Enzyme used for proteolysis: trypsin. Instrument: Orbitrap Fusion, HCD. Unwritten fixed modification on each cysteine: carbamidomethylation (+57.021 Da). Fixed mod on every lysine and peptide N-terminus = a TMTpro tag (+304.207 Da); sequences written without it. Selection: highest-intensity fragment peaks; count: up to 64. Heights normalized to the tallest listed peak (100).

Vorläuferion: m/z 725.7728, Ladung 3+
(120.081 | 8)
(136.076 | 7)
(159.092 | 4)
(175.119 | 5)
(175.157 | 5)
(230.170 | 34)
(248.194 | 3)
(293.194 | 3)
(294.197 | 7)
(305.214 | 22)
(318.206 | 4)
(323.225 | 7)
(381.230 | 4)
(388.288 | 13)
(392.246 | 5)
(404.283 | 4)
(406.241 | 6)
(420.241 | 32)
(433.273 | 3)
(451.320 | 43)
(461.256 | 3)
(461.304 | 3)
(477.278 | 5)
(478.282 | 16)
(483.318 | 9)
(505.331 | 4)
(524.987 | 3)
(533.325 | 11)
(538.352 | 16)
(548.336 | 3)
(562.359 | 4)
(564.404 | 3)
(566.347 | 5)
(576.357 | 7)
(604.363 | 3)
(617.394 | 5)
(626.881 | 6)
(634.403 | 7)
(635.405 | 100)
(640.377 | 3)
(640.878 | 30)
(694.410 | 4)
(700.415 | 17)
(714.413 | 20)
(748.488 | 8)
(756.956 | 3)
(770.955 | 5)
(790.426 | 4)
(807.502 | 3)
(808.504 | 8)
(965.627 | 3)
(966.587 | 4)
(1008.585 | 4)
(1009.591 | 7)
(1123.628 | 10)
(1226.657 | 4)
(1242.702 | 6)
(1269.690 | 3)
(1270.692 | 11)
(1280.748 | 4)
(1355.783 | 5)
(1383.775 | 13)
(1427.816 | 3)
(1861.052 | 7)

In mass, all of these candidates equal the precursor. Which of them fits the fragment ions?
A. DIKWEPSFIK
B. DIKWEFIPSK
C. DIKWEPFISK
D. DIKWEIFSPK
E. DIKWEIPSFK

Answer: B (DIKWEFIPSK). Series b and y, matched ions: 9 for A, 15 for B, 9 for C, 11 for D and 8 for E.

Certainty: 0.99
Identified fragments: 120.081 (Imm-F) | 159.092 (Imm-W) | 305.214 (cleaved tag) | 318.206 (y3++) | 392.246 (a1+) | 420.241 (b1+) | 451.320 (y1+) | 483.318 (b3++) | 505.331 (a2+) | 533.325 (b2+) | 538.352 (y2+) | 576.357 (b4++) | 617.394 (y3-H2O+) | 635.405 (y3+) | 640.878 (b5++) | 714.413 (b6++) | 748.488 (y4+) | 770.955 (b7++) | 965.627 (b3+) | 1280.748 (b5+) | 1427.816 (b6+)